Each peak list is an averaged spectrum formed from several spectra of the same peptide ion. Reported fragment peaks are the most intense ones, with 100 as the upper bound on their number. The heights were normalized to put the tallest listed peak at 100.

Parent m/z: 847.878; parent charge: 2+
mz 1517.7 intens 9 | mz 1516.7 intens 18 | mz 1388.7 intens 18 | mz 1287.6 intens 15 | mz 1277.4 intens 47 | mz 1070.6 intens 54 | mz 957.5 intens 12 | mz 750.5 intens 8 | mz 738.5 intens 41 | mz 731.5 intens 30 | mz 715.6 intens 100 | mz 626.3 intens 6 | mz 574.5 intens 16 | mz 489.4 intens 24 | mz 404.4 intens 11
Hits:
1. (itraq8)-IYDTC(cam)IGC(cam)TQC(cam), probability 0.99
PTMs: an iTRAQ 8-plex tag on the N-terminus, carbamidomethylation on C5, carbamidomethylation on C8 and carbamidomethylation on C11; Molecular formula: C62[13C]7H111N18[15N]O24S3; Calculated mass: 1693.7417 Da; Cleavages seen: 6 of 10; Species: Arabidopsis thaliana; Residues the ladder does not order: Y2-C5, G7-C8
Assignments:
- 738.5: y6+
- 957.5: b5+
- 1070.6: b6+
- 1277.4: y10+
- 1287.6: b8+
- 1388.7: b9+
- 1516.7: b10+
- 1517.7: b10+ isotope

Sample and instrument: Sample species: Arabidopsis thaliana. Peptides were fragmented with CID. Fragments were measured at unit resolution, so match them within 0.5 m/z.